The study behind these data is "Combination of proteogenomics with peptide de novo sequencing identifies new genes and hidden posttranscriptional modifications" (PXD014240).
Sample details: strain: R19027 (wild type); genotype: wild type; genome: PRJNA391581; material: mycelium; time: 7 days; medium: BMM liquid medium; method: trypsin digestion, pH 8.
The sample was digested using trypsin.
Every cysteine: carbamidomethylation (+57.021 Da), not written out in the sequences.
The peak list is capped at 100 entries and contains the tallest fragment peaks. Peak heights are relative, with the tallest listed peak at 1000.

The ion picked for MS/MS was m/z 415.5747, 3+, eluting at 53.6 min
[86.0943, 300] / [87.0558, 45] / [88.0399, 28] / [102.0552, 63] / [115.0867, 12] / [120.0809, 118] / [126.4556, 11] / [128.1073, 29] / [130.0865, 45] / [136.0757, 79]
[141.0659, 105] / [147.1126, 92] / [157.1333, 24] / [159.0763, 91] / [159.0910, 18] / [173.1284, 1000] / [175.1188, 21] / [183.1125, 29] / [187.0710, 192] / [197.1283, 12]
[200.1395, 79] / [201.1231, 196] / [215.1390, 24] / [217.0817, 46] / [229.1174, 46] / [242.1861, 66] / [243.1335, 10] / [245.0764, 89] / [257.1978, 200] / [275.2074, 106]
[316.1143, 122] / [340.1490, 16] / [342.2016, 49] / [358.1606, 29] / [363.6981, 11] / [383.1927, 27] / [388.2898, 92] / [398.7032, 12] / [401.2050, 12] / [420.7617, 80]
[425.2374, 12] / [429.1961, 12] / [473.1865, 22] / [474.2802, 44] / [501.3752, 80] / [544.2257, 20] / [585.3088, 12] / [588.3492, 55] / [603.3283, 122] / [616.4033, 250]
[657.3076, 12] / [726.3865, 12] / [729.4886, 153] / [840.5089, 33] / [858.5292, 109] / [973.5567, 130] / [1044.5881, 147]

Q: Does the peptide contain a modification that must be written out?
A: Yes. Present: deamidation on N7.

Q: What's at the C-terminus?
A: Lysine, written K.

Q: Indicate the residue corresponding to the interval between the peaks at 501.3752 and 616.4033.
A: The difference is 115.0281, which corresponds to asparagine (N) with deamidation, residue mass 115.0269.

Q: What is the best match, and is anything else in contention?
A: SLADEIN(+0.98)ILKK
Conf.: 99%

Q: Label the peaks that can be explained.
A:
m/z 86.0943: imm(L/I)
m/z 88.0399: imm(D)
m/z 102.0552: imm(E)
m/z 130.0865: y(1)-NH3
m/z 147.1126: y(1)
m/z 159.0763: internal AD-CO
m/z 173.1284: a(2)
m/z 183.1125: b(2)-H2O
m/z 187.0710: internal AD
m/z 201.1231: b(2)
m/z 215.1390: internal EI-CO
m/z 217.0817: internal DE-CO
m/z 229.1174: internal IN(+0.98)
m/z 242.1861: internal LK
m/z 243.1335: internal EI
m/z 245.0764: internal DE
m/z 257.1978: y(2)-H2O
m/z 275.2074: y(2)
m/z 316.1143: internal ADE
m/z 340.1490: internal DEI-H2O
m/z 342.2016: internal IN(+0.98)I
m/z 358.1606: internal DEI
m/z 388.2898: y(3)
m/z 420.7617: y(7)-H2O++
m/z 429.1961: internal LADE
m/z 473.1865: internal DEIN(+0.98)
m/z 501.3752: y(4)
m/z 616.4033: y(5)
m/z 729.4886: y(6)
m/z 858.5292: y(7)
m/z 973.5567: y(8)
m/z 1044.5881: y(9)

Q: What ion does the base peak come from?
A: m/z: 173.1284 | Ion: a(2) | Description: the first 2 residues (SL), charge 1+, minus CO